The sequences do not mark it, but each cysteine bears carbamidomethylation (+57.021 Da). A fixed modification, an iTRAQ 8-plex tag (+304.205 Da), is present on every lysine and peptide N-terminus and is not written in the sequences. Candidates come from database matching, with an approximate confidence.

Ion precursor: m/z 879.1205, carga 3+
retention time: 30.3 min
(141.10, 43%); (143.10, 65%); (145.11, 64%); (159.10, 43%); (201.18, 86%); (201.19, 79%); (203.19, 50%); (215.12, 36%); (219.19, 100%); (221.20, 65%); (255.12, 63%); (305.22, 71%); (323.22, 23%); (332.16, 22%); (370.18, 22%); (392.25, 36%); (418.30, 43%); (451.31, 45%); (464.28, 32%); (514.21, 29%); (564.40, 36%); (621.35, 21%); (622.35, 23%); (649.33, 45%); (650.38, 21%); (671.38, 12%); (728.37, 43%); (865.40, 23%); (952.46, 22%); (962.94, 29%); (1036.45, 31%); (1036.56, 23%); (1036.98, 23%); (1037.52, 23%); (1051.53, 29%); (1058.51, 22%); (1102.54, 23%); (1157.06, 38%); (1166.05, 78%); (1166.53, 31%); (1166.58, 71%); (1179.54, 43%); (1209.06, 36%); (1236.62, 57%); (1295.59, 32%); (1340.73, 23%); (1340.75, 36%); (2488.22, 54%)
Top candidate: SQESESVEDRETWGFLK [0.98]
Precursor mass error: +0.4 ppm
Share of listed intensity explained: 19%
Order not fixed by the main ion series: S4-E5, E8-D9, R10-G14
Assigned peaks: 451.31 y1 | 649.33 b3 | 392.25 b1 | 1340.75 y8 | 564.40 y2 | 1295.59 b9 | 962.94 b14++ | 1051.53 b7 | 865.40 b5 | 952.46 b6 | 1058.51 y15++ | 621.35 a3

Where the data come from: Source species: Arachis hypogaea. Sample conditions: run type: fraction series; material: shell; extract: high-pH reversed-phase peptide fraction; itraq channels: mixed treatment conditions. Cleaved with trypsin. The peptides were measured on TripleTOF 5600.